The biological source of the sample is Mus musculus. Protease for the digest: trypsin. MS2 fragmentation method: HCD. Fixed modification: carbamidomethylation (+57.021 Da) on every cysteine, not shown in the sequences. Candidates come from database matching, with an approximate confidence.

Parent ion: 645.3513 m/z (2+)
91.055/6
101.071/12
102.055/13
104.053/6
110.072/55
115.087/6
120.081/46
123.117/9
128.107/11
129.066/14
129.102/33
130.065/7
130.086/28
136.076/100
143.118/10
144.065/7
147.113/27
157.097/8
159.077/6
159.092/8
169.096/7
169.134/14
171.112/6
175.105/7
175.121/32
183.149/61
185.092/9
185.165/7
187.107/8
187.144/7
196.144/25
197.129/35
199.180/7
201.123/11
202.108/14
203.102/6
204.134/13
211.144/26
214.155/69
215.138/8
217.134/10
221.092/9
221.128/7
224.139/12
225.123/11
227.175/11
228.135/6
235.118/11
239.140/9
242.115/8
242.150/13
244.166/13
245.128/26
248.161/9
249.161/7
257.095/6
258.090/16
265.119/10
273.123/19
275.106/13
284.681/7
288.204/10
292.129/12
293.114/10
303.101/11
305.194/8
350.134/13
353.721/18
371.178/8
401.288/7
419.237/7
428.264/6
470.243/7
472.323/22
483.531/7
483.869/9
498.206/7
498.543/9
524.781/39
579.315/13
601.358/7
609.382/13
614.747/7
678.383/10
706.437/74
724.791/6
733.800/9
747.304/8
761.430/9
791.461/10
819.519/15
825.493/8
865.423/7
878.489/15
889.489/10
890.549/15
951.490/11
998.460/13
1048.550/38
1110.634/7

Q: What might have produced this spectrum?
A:
1. QIPCIVSMLTK [secure, 99%]

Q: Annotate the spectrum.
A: 101.071 = a1; 104.053 = immonium M; 129.102 = y1-H2O; 130.086 = y1-NH3; 147.113 = y1; 214.155 = a2; 224.139 = b2-H2O; 225.123 = b2-NH3; 242.150 = b2; 248.161 = y2; 470.243 = internal PCIV; 524.781 = y9^2; 579.315 = y5; 678.383 = y6; 791.461 = y7; 951.490 = y8; 1048.550 = y9

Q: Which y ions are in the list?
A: y1, y2, y5, y6, y7, y8 and y9.